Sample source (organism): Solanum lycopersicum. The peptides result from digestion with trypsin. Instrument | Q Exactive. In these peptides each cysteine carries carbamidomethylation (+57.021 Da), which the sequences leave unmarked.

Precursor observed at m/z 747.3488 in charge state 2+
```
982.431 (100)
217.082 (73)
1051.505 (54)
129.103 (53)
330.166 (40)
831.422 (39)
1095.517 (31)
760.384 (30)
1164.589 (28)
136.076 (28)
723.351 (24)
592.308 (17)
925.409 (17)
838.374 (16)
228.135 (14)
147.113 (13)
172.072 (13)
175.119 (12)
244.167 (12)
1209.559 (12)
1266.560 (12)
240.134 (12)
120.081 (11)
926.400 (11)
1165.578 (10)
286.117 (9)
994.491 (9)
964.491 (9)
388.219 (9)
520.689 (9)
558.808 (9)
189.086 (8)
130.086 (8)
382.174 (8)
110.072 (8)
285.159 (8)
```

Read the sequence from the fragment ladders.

The neutral mass calculated from the precursor m/z 747.3488 and charge 2+ is 1492.683 Da.

The y series goes from the C-terminus, and its starting value is water plus a proton (19.018):
y1 147.113: +128.095 = K
y2 244.167: +97.054 = P
y4 388.219: +144.052 = maybe G + S; order not shown
y6 592.308: +204.089 = maybe F + G; order not shown
y7 723.351: +131.043 = M
y8 838.374: +115.023 = D
y9 925.409: +87.035 = S
y10 982.431: +57.022 = G
y11 1095.517: +113.086 = L/I
y12 1209.559: +114.042 = N
From the last y ion to the whole peptide (MH+): 284.13 = maybe F + H; order not shown

b series, read from the N-terminus, starting from a proton (1.007):
b2 228.135: +227.128 = maybe A + R, or L/I + N, or Q + V; order not shown
b3 285.159: +57.024 = G

From these steps alone: <gap 227.128>GNLGSDM<gap 204.089><gap 144.052>PK. Any L could be I.

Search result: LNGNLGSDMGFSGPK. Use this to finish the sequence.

- LN: calculated 227.127, observed 227.128
- GF: calculated 204.090, observed 204.089
- SG: calculated 144.053, observed 144.052
Peptide mass: 1492.698 Da (calculated).

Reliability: fairly confident
Fragment annotation: 120.08 = immonium F | 129.10 = y1-H2O | 130.09 = y1-NH3 | 147.11 = y1 | 172.07 = internal NG | 228.14 = b2 | 244.17 = y2 | 285.16 = b3 | 286.12 = internal NGN | 382.17 = b4-NH3 | 388.22 = y4 | 592.31 = y6 | 723.35 = y7 | 838.37 = y8 | 925.41 = y9 | 982.43 = y10 | 1095.52 = y11 | 1209.56 = y12